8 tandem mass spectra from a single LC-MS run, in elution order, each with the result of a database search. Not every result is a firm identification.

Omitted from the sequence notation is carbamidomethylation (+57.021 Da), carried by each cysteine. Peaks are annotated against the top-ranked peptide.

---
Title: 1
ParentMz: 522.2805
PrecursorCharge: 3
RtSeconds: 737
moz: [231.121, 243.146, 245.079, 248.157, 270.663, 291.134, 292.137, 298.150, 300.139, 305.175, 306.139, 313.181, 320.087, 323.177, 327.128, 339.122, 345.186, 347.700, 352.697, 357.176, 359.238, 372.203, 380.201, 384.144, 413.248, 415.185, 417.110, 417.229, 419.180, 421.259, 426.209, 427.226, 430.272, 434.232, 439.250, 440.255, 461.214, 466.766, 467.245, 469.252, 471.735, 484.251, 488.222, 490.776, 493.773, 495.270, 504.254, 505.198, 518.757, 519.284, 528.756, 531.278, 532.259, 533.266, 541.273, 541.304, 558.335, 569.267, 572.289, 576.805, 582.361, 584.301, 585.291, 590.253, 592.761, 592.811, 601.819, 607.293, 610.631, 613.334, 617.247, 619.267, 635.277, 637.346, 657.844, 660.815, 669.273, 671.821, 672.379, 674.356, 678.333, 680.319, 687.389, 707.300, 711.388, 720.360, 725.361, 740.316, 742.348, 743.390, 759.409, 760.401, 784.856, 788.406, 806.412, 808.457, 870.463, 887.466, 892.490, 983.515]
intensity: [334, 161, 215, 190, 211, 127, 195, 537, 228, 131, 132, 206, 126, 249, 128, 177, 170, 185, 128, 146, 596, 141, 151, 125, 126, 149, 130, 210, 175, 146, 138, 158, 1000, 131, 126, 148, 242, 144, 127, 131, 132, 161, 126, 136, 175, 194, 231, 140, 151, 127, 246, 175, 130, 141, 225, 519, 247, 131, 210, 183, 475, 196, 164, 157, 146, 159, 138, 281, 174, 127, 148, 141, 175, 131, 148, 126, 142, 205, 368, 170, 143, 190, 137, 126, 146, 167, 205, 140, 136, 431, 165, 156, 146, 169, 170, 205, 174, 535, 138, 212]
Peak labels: 359.238 y3, 413.248 y4-17, 427.226 internal-NQAL, 430.272 y4, 504.254 b9^2, 541.273 internal-PW[Oxidation]LGA, 541.304 y5-17, 558.335 y5, 592.811 y11-18^2, 601.819 y11^2, 672.379 y6, 759.409 y7, 788.406 b7-18, 887.466 y9, 983.515 y10-17
Peptide: KHPW[Oxidation]LGASNQALAR
Confidence: possible, 50%
Not ruled out: KHP[Oxidation]WLGASNQALAR (unlikely, 10%); KH[Oxidation]PWLGASNQALAR (unlikely, 5%)

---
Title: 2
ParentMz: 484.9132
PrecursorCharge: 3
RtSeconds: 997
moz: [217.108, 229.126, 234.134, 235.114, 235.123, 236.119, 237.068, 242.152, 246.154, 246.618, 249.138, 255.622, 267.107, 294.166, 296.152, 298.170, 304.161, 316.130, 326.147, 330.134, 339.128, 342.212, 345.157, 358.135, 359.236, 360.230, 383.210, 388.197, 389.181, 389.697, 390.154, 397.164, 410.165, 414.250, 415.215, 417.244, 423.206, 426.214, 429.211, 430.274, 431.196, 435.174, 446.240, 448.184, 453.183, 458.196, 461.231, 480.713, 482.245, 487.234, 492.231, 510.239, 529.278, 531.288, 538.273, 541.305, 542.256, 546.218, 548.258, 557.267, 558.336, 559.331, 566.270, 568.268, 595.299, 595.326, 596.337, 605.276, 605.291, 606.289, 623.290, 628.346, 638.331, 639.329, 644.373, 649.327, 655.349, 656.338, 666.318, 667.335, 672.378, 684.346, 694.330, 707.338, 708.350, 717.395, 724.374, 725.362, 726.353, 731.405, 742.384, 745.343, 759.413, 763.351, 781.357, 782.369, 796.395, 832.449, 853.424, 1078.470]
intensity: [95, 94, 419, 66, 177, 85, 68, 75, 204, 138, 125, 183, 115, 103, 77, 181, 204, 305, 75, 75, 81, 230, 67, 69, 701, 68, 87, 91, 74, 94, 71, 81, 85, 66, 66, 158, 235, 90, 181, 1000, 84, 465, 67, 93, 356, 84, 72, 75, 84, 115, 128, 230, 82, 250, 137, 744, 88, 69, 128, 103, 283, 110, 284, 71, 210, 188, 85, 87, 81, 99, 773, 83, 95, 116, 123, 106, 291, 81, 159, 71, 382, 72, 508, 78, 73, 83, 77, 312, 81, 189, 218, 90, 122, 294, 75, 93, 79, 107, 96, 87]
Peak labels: 217.108 b2-18, 229.126 y2-17, 235.123 b2, 246.154 y2, 316.130 internal-PW[Dioxidation], 342.212 y3-17, 359.236 y3, 389.181 internal-W[Dioxidation]LG, 429.211 internal-PW[Dioxidation]L, 430.274 y4, 435.174 b3-18, 453.183 b3, 538.273 a4, 541.305 y5-17, 548.258 b4-18, 557.267 internal-PW[Dioxidation]LGA, 558.336 y5, 566.270 b4, 595.299 b11-18^2, 605.276 b5-18, 623.290 b5, 649.327 y12-18^2, 655.349 y6-17, 672.378 y6, 694.330 b6, 742.384 y7-17, 759.413 y7, 763.351 b7-18, 781.357 b7
Peptide: HPW[Dioxidation]LGASNQALAR
Confidence: probable, 85%
Elemental formula: C63H97N21O19; Monoisotopic mass: 1451.7270 Da; Explained intensity: 53%; Taxon: Mus musculus

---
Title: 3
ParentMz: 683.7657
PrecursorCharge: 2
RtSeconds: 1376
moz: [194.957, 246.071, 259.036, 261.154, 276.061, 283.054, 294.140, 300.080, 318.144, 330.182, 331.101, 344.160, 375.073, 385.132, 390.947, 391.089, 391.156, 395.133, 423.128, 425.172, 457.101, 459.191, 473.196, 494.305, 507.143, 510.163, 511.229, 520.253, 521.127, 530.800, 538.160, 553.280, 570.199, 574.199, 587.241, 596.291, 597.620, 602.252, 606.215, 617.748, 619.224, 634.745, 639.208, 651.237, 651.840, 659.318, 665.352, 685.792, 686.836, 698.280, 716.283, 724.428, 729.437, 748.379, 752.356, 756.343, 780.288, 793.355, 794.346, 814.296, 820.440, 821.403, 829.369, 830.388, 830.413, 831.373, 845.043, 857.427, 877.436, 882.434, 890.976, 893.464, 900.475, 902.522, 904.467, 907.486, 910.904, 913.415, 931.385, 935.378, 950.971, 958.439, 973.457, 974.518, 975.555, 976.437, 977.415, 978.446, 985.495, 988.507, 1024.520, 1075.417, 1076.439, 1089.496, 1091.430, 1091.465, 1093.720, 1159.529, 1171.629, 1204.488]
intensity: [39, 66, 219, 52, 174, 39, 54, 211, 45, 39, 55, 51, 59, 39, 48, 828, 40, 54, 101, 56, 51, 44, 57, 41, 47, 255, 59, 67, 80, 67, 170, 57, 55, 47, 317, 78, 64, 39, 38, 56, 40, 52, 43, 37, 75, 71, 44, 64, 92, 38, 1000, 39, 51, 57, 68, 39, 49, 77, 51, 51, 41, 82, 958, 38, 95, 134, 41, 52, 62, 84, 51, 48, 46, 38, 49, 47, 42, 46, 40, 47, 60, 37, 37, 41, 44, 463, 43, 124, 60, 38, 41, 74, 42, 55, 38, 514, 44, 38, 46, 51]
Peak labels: 276.061 b2, 391.089 b3, 473.196 y4-17, 510.163 a4, 538.160 b4, 587.241 y5, 651.237 b5, 698.280 y6-18, 716.283 y6, 780.288 b6, 829.369 y7, 976.437 y8, 1091.465 y9
Peptide: DCDFLED[Dehydrated]GEER
Confidence: likely, 65%
Not ruled out: DCDFLEDGE[Dehydrated]ER (unlikely, 10%); DCDFLEDGEE[Dehydrated]R (unlikely, 10%)
Taxon: Mus musculus

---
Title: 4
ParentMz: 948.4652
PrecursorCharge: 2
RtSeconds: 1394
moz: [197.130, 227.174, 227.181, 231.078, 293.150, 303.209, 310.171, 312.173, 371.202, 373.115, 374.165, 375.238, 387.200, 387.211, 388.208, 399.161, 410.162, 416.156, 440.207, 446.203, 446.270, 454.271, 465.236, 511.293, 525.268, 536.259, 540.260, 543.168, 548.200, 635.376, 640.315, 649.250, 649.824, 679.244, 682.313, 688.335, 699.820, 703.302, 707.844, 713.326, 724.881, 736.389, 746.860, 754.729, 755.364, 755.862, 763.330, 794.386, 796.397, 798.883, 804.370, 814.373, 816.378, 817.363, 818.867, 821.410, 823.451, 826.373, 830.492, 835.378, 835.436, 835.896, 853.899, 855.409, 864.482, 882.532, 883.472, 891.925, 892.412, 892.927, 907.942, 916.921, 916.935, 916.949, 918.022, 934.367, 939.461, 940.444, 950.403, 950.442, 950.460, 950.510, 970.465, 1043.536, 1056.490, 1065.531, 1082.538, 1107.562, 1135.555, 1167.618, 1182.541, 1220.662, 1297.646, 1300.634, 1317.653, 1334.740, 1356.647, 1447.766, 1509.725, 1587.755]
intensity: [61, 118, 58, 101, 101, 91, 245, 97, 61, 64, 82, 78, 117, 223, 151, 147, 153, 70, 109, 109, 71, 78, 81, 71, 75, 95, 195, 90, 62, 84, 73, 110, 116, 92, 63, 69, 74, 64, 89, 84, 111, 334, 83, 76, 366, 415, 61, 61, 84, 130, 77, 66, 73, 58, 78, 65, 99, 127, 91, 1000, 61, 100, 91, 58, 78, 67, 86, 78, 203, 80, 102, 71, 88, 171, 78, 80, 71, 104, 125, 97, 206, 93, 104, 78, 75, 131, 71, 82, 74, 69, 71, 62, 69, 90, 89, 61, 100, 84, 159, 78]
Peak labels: 227.174 b2, 293.150 y2-17, 310.171 y2, 373.115 internal-CPD, 387.211 b3, 540.260 y4, 640.315 y10-18^2, 713.326 b6, 736.389 y6, 746.860 y12-17^2, 755.364 y12^2, 755.862 y12^2 13C, 814.373 b7, 826.373 y13-18^2, 835.378 y13^2, 864.482 y7, 891.925 y14^2, 939.461 p-18^2, 1065.531 y8-17, 1082.538 y8, 1297.646 y10, 1356.647 b11, 1509.725 y12
Peptide: LLCPDNTW[Dioxidation]KPVTEYK
Confidence: probable, 90%
Elemental formula: C85H130N20O27S; Monoisotopic mass: 1894.9135 Da; Explained intensity: 38%; Taxon: Mus musculus

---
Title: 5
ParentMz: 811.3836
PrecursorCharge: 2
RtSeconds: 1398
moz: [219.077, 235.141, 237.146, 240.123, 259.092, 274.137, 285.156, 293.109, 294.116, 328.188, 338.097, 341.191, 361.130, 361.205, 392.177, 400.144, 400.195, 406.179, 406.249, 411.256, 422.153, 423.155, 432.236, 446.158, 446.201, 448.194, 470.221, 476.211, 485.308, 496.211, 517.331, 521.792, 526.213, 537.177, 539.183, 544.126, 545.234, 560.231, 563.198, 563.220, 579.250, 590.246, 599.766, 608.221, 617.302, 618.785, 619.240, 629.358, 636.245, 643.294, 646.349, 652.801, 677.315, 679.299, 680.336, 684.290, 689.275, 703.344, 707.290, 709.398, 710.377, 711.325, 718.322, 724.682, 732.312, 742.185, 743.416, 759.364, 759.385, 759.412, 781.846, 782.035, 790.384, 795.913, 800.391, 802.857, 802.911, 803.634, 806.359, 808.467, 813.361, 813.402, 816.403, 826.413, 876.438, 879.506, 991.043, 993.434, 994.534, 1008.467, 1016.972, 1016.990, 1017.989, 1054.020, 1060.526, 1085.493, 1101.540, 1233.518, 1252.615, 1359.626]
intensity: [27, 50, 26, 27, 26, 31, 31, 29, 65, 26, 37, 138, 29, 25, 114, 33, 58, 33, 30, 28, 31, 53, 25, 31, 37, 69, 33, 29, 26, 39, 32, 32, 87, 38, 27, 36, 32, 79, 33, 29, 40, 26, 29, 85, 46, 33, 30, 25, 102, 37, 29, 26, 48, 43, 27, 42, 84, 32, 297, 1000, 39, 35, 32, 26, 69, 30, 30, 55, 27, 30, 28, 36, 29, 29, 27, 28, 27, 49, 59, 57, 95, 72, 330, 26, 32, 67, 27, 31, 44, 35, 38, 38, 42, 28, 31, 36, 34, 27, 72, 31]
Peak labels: 235.141 a2, 392.177 b3, 400.195 y7-17^2, 422.153 internal-YEE, 636.245 b5, 689.275 b6-18, 703.344 y6, 707.290 b6, 802.857 p-17^2, 806.359 b7, 816.403 y7, 1101.540 y10, 1359.626 y12
Peptide: VYEEDAVP[Oxidation]GLTPCR
Confidence: unlikely, 30%
Not ruled out: VYEEDAVPGLTP[Oxidation]CR (unlikely, 20%)

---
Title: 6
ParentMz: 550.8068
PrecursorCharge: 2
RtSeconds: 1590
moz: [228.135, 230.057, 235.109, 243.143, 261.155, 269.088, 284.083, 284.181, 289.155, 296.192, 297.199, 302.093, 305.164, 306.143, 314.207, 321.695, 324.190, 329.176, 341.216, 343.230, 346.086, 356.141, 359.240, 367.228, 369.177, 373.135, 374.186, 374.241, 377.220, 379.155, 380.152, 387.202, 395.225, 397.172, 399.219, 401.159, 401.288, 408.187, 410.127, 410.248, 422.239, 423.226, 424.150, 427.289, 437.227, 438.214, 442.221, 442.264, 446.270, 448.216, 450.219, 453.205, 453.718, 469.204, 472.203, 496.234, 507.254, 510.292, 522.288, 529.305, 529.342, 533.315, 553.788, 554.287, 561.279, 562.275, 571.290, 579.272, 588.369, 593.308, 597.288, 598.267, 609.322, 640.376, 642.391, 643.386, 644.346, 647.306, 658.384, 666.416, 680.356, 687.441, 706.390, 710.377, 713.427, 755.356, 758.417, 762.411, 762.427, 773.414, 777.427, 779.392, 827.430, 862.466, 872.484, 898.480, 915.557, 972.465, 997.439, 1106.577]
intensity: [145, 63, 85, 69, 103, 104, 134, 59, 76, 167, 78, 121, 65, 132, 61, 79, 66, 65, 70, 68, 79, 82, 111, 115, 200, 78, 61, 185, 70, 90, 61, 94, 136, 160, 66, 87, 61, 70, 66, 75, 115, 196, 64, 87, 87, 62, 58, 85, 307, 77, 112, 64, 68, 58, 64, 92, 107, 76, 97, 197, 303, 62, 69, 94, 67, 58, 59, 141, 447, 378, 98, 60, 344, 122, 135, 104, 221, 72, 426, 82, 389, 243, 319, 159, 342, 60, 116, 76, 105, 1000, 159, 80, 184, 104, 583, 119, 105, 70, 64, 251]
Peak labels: 296.192 a3, 324.190 b3, 359.240 y3, 377.220 b4-18, 395.225 b4, 446.270 y4, 529.305 y5-64, 593.308 y5, 642.391 y6-64, 706.390 y6, 713.427 y7-64, 777.427 y7
Peptide: [Glu->pyro-Glu]-ELVALM[Oxidation]SAIR
Confidence: unlikely, 35%

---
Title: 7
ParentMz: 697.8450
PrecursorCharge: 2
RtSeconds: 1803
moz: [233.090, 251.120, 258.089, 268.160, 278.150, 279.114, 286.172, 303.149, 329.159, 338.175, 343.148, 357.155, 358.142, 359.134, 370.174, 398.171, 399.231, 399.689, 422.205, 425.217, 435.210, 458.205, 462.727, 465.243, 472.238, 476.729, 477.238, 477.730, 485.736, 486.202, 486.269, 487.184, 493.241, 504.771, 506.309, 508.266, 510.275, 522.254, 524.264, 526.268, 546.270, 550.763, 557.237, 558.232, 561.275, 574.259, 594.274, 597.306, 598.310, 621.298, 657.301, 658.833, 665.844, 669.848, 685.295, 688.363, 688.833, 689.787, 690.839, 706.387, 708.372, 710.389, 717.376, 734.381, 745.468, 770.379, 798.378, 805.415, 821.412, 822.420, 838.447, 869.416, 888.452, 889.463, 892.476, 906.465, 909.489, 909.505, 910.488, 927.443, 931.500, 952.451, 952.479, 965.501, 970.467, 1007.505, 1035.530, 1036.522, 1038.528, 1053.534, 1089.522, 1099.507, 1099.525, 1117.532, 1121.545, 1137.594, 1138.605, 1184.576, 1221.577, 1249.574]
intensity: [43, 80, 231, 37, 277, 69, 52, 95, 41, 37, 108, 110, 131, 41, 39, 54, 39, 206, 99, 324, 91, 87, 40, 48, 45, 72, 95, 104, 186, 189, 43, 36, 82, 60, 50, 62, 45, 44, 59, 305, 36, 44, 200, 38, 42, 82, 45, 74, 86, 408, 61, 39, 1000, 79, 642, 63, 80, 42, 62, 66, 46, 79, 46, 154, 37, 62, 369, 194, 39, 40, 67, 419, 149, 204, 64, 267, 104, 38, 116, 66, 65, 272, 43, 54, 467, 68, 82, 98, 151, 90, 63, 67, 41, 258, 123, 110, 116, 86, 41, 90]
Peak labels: no ion series assigned
Peptide: none found

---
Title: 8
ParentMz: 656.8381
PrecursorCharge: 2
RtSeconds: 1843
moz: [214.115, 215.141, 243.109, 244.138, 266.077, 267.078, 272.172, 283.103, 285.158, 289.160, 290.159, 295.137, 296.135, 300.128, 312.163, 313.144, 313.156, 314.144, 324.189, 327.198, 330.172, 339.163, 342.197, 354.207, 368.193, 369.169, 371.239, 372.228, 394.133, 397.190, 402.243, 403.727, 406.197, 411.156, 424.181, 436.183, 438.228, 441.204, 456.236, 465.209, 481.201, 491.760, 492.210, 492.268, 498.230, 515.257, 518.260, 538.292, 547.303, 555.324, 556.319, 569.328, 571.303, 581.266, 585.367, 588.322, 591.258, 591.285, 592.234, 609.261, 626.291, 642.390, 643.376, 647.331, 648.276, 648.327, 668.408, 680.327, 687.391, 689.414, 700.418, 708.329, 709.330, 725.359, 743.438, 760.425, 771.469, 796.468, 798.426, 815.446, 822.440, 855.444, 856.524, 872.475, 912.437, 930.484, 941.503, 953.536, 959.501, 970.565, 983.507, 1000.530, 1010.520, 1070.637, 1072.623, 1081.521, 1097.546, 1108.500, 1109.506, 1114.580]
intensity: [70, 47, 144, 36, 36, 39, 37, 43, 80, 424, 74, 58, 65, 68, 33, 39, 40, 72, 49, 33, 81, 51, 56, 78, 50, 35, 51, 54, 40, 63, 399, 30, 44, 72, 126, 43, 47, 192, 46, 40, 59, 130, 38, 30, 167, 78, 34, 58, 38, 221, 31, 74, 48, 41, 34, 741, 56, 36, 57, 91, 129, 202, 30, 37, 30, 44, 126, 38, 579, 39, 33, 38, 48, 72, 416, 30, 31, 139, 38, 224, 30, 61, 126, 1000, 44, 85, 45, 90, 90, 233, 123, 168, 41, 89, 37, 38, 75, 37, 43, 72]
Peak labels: 243.109 internal-NQ, 285.158 a3, 289.160 y3, 295.137 b3-18, 300.128 internal-NQG, 313.156 b3, 314.144 internal-QGQ, 402.243 y4, 424.181 b4-17, 441.204 b4, 481.201 b5-17, 498.230 b5, 571.303 y5-17, 588.322 y5, 609.261 b6-17, 626.291 b6, 648.327 p-17^2, 687.391 y6, 708.329 b7-17, 725.359 b7, 798.426 y7-17, 815.446 y7, 855.444 y8-17, 872.475 y8, 983.507 y9-17, 1000.530 y9, 1097.546 y10-17, 1114.580 y10
Peptide: [Formyl]-GINQGQVWIGGR
Confidence: likely, 70%

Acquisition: The sample is from Mus musculus. The sample was digested using trypsin. Measurements were performed with timsTOF Pro 2 as the instrument.